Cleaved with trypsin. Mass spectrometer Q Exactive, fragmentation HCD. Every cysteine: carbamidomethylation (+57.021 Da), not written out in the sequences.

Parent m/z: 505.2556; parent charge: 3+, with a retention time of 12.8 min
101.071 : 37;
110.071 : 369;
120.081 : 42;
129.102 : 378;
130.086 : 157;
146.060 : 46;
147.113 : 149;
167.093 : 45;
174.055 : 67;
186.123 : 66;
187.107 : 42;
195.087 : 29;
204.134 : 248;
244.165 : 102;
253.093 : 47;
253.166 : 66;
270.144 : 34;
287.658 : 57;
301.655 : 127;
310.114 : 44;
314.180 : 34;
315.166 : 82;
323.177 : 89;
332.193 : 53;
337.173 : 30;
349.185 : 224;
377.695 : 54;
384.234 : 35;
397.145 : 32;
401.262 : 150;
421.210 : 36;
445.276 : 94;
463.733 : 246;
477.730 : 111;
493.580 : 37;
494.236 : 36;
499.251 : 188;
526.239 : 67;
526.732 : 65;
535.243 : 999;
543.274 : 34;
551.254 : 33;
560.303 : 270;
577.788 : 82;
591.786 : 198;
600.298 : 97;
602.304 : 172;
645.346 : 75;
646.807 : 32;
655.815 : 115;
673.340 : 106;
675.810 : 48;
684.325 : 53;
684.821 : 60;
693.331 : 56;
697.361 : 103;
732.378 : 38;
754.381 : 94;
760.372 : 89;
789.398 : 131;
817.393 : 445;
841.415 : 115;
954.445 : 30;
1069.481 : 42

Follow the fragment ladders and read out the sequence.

The precursor ion (m/z 505.2556, charge 3+) has a neutral mass of 1512.745 Da.

y series, reading in from the C-terminus, initial value water plus a proton (19.018):
y1 147.113: +128.095 = K
y2 204.134: +57.021 = G
y3 332.193: +128.059 = Q
y4 445.276: +113.083 = L/I
y5 560.303: +115.027 = D
y6 697.361: +137.058 = H
y7 754.381: +57.020 = G
y8 841.415: +87.034 = S
The whole peptide (MH+) lies 672.34 above the last y ion, matching a gap of unknown composition

The b ions, taken from the N-terminus, build up from a proton (1.007):
b(n) 384.234: +383.227 = a gap of unknown composition
b(n) 602.304: +218.070 = maybe A + M(+15.99), or M + S; order not shown
b(n) 673.340: +71.036 = A
b(n) 760.372: +87.032 = S
b(n) 817.393: +57.021 = G
b(n) 954.445: +137.052 = H
b(n) 1069.481: +115.036 = D

The steps fix (383.227 Da)(218.070 Da)ASGHDLQGK, where a mass stands for residues that they leave open. Read L as L or I.

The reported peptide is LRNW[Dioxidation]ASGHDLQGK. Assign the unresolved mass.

Gap 383.227 -> LRN (383.228)
Gap 218.070 -> W[Dioxidation] (218.069)
Total: 1512.743 Da calculated, 1512.745 Da from the precursor.

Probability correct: 0.90
Ion assignments: imm Q (101.071), imm H (110.071), y1-H2O (129.102), y1-NH3 (130.086), y1 (147.113), GH-CO internal (167.093), y2-H2O (186.123), y2-NH3 (187.107), GH internal (195.087), y2 (204.134), HD internal (253.093), b2-NH3 (253.166), b4++ (301.655), GHD internal (310.114), y3-H2O (314.180), y3-NH3 (315.166), y3 (332.193), b5++ (337.173), y6++ (349.185), y7++ (377.695), b3 (384.234), SGHD internal (397.145), y8++ (421.210), y4 (445.276), b8++ (477.730), HDLQ internal (494.236), p-H2O+++ (499.251), b9-H2O++ (526.239), b9-NH3++ (526.732), b9++ (535.243), y5-NH3 (543.274), y5 (560.303), b10++ (591.786), b4 (602.304), a5 (645.346), b11-H2O++ (646.807), b11++ (655.815), b5 (673.340), b12-NH3++ (675.810), b12++ (684.325), b12++ isotope (684.821), y6 (697.361), a6 (732.378), y7 (754.381), b6 (760.372), a7 (789.398), b7 (817.393), y8 (841.415), b8 (954.445), b9 (1069.481)